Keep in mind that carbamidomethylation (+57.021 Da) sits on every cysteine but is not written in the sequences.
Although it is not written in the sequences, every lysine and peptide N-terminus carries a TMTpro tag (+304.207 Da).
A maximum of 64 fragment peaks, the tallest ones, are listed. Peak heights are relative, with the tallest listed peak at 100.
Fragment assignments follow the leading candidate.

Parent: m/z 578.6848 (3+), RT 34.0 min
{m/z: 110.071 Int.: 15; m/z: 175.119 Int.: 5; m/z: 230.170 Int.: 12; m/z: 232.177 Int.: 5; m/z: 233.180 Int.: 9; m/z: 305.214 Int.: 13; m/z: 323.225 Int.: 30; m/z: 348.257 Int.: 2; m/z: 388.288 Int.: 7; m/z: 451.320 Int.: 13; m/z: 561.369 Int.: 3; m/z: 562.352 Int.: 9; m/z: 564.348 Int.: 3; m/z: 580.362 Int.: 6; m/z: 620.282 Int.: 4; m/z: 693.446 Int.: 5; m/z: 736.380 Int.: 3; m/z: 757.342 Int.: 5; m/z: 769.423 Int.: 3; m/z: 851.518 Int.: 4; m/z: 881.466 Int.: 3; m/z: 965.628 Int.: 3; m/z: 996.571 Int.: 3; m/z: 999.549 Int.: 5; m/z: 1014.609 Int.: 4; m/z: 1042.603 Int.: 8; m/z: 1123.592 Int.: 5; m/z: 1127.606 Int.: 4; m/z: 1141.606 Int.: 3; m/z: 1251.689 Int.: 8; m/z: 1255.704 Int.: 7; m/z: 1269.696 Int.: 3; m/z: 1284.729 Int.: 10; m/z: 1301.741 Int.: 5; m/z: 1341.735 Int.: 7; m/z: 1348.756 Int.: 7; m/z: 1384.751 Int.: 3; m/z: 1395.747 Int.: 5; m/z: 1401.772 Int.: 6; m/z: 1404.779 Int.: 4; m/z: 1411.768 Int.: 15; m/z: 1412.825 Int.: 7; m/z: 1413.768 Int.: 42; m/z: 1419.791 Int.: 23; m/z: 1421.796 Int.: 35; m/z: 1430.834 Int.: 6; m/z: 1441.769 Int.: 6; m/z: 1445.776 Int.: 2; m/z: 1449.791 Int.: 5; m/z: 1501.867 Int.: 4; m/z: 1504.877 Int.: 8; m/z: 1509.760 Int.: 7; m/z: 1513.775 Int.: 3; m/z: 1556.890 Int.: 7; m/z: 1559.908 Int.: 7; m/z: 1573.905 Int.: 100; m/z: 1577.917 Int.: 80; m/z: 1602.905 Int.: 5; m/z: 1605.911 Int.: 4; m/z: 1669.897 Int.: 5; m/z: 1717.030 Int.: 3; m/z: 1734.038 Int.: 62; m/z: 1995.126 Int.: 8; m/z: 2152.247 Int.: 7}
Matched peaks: {"intact tag": 305.21, "y1": 451.32, "y4": 769.42, "b3": 965.63, "prec": 1734.04}
Assignment: IKDSCAK - moderate, 75%

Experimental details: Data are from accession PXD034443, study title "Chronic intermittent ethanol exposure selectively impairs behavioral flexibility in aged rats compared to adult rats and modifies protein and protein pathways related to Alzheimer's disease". The biological material was derived from Rattus norvegicus. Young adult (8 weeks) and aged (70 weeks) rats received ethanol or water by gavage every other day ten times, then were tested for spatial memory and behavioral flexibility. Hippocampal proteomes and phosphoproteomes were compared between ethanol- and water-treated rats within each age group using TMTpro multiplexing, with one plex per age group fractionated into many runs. Sample conditions: material: hippocampus; time: aged (70 weeks old at start); tmt mix: ethanol gavage and water gavage rats; fraction: 14. The enzyme used for digestion was trypsin. The spectra were recorded on Q Exactive HF.